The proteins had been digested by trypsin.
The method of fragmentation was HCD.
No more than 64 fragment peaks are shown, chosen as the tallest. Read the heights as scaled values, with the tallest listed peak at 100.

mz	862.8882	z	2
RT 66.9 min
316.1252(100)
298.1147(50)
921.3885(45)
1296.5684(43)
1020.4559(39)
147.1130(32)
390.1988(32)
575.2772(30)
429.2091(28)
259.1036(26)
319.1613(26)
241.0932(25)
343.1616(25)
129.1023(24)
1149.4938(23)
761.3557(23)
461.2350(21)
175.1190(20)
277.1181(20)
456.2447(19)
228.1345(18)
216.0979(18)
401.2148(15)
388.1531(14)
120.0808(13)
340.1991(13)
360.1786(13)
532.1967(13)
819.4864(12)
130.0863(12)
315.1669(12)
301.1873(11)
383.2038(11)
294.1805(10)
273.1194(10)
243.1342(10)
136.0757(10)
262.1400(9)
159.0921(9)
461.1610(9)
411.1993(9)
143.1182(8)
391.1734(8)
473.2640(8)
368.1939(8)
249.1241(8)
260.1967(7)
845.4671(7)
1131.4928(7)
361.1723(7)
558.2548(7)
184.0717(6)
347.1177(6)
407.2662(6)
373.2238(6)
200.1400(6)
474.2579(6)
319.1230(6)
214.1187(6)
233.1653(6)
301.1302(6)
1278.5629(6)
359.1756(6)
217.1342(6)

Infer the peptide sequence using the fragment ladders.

For precursor m/z 862.8882 and charge 2+: neutral mass 1723.762 Da.

The y series goes from the C-terminus, and its starting value is water plus a proton (19.018):
y1 147.1130: +128.0952 = K
y2 262.1400: +115.0270 = D
y3 319.1613: +57.0213 = G
y4 390.1988: +71.0375 = A
y5 461.2350: +71.0362 = A
y6 575.2772: +114.0422 = N
y7 761.3557: +186.0785 = W
y8 921.3885: +160.0328 = C(+57.02)
y9 1020.4559: +99.0674 = V
y10 1149.4938: +129.0379 = E
y11 1296.5684: +147.0746 = F
End of the y ladder to MH+: 428.20 = an unassigned stretch

b series from the N-terminal end, starting value H+ (1.007):
b(n) 259.1036: +258.0963 = a mass that would fit E + E
b(n) 316.1252: +57.0216 = G
b(n) 429.2091: +113.0839 = L/I

Reading, N- to C-terminus: <gap 258.0963>GLFEVC(cam)WNAAGDK (unresolved stretches are given as masses). Mass does not tell L from I, so L stands for either.

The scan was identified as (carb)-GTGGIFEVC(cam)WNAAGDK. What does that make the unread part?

- (carb)-GTG: calculated 258.096, observed 258.0963
Whole peptide: calculated 1723.762 Da, measured 1723.762.

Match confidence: 99%
Annotated peaks:
120.08,imm. F
129.10,y1-H2O
130.09,y1-NH3
147.11,y1
159.09,imm. W
184.07,b2-H2O
216.10,internal TGG
228.13,internal GGI
241.09,b3-H2O
249.12,internal FE-CO
259.10,b3
262.14,y2
277.12,internal FE
298.11,b4-H2O
301.13,internal WN
316.13,b4
319.12,internal C(cam)W-CO
319.16,y3
347.12,internal C(cam)W
390.20,y4
401.21,a5
411.20,b5-H2O
429.21,b5
461.16,internal C(cam)WN
461.24,y5
532.20,internal C(cam)WNA
558.25,y6-NH3
575.28,y6
761.36,y7
921.39,y8
1020.46,y9
1131.49,y10-H2O
1149.49,y10
1278.56,y11-H2O
1296.57,y11